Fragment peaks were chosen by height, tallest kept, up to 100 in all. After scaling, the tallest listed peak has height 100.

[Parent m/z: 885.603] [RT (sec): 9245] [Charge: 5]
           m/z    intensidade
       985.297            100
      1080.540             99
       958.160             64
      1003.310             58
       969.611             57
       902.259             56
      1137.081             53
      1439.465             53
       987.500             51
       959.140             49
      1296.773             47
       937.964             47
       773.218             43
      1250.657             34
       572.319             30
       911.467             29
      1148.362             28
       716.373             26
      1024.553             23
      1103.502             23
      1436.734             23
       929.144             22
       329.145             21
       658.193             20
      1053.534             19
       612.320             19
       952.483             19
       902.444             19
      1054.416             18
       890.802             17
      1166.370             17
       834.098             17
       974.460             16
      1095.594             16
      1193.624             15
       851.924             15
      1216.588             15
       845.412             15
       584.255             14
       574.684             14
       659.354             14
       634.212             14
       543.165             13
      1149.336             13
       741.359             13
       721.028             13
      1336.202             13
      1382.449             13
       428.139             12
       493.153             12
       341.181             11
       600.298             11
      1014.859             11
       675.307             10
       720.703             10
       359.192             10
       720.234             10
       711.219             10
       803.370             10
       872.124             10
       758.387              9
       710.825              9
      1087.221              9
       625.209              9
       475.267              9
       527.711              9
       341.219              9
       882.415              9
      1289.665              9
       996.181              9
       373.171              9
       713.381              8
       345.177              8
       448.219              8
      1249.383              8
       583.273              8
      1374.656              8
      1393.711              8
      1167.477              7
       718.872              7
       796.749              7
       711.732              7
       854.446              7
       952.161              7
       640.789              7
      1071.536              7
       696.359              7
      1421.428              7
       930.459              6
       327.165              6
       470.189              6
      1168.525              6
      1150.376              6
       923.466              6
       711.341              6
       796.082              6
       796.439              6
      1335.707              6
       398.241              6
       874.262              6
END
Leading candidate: C[Pyro-carbamidomethyl]HFDDDETYTDGISDGINLLWVATHEFGHALGLEHSNVR (70%); else another sequence or form (30%)
Fragment matches: y4 (475.267), y5 (612.320), y6 (741.359), y7 (854.446), y8 (911.467), y9 (1024.553), y10 (1095.594), y12 (1289.665), y13 (1436.734), y13++ (718.872), y15++ (851.924), y16++ (902.444), y17++ (937.964), y18++ (987.500), y19++ (1080.540), y19+++ (720.703), y20++ (1137.081), y20+++ (758.387), y21++ (1193.624), y21+++ (796.082), y22++ (1250.657), y22+++ (834.098), y24++ (1335.707), y24+++ (890.802), y25+++ (929.144), y26+++ (958.160), y28+++ (1014.859), b3 (428.139), b4 (543.165), b5 (658.193), b6 (773.218), b7 (902.259), b8 (1003.310), b9 (1166.370), b10++ (634.212), b11 (1382.449), b12 (1439.465), b12++ (720.234), y19-H2O++ (1071.536), b8-H2O (985.297), b8-H2O++ (493.153), b9-H2O (1148.362), b9-H2O++ (574.684), b10-H2O++ (625.209), a7 (874.262), int. INL (341.219), int. DGIS (373.171), int. GINL (398.241), y24++ M+1 (1336.202)

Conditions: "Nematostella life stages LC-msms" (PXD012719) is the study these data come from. Origin (species): Nematostella vectensis. enzyme=trypsin. MS2 spectra: HCD, acquired on Q Exactive.